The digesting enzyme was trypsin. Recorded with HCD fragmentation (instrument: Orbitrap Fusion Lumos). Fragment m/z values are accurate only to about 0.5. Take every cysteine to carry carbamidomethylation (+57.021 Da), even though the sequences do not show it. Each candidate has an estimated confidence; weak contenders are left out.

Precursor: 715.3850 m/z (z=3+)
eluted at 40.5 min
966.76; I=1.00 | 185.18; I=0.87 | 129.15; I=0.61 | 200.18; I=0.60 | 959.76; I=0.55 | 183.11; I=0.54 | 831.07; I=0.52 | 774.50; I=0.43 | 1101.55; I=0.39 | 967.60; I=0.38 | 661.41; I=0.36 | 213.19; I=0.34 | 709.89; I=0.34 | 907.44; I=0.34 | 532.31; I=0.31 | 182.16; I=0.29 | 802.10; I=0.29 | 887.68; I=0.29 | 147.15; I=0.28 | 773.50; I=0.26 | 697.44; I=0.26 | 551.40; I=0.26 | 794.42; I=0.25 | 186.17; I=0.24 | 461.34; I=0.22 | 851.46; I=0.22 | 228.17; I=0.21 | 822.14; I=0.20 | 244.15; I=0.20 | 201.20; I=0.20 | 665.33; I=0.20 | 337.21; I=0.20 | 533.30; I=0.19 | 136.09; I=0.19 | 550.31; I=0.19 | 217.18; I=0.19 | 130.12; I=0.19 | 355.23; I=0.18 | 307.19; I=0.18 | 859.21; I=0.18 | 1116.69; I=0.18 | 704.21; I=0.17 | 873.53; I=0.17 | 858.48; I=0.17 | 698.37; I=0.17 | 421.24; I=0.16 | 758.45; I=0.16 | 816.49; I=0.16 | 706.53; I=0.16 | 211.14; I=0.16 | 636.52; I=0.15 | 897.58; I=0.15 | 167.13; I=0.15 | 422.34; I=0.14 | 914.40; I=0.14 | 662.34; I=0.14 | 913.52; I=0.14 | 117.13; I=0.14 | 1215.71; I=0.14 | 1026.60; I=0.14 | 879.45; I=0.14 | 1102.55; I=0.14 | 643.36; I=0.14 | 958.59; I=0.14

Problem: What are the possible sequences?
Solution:
1) VISELSGKDVNEVIEAGKEK (near certain, 99%)

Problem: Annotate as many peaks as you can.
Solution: 966.76 = y18++, 185.18 = a2, 129.15 = y1-H2O, 774.50 = y7, 661.41 = y6, 213.19 = b2, 532.31 = y5, 802.10 = y15++, 147.15 = y1, 461.34 = y4, 1116.69 = y10, 873.53 = y8, 858.48 = y16++, 758.45 = y14++, 636.52 = b12++, 662.34 = y6 iso1, 1215.71 = y11, 643.36 = y6-H2O

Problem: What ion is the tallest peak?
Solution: The peak at m/z 966.76 comes from y18++, that is, the last 18 residues (SELSGKDVNEVIEAGKEK), charge 2+.

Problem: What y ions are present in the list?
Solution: y1, y4, y5, y6, y7, y8, y10, y11, y14, y15, y16 and y18.